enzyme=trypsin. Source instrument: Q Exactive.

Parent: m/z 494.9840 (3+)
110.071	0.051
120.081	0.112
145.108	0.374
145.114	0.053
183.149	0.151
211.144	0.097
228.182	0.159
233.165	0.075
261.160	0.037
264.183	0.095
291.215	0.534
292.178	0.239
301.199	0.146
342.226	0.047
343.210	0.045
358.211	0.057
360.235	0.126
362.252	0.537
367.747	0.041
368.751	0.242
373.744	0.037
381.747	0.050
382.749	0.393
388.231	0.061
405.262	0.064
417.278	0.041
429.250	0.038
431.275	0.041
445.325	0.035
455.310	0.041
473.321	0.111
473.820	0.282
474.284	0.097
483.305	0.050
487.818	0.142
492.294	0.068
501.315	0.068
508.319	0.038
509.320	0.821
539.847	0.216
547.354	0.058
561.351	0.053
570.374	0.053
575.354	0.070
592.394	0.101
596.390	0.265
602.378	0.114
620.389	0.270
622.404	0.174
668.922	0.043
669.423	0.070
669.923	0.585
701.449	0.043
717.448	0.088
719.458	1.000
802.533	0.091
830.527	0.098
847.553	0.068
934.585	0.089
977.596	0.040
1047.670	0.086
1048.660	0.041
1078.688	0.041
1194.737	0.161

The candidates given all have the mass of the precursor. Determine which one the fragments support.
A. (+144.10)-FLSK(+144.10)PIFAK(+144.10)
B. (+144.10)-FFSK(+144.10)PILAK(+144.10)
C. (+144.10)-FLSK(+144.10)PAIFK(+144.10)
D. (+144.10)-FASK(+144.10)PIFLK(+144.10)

Option A.

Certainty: very high
Labelled peaks: 291.215 (y1) | 362.252 (y2) | 509.320 (y3) | 622.404 (y4) | 719.458 (y5) | 360.235 (y5^2) | 1078.688 (y7) | 539.847 (y7^2) | 596.390 (y8^2) | 292.178 (b1) | 405.262 (b2) | 492.294 (b3) | 382.749 (b4^2) | 431.275 (b5^2) | 487.818 (b6^2) | 561.351 (b7^2) | 474.284 (b3-18) | 373.744 (b4-18^2) | 264.183 (a1) | 183.149 (internal PI-28) | 211.144 (internal PI) | 233.165 (internal IF-28) | 261.160 (internal IF) | 358.211 (internal PIF) | 429.250 (internal PIFA) | 455.310 (internal LSK(+144.10)-18) | 473.321 (internal LSK(+144.10)) | 570.374 (internal LSK(+144.10)P) | 120.081 (imm(F)) | 145.108 (tag ion)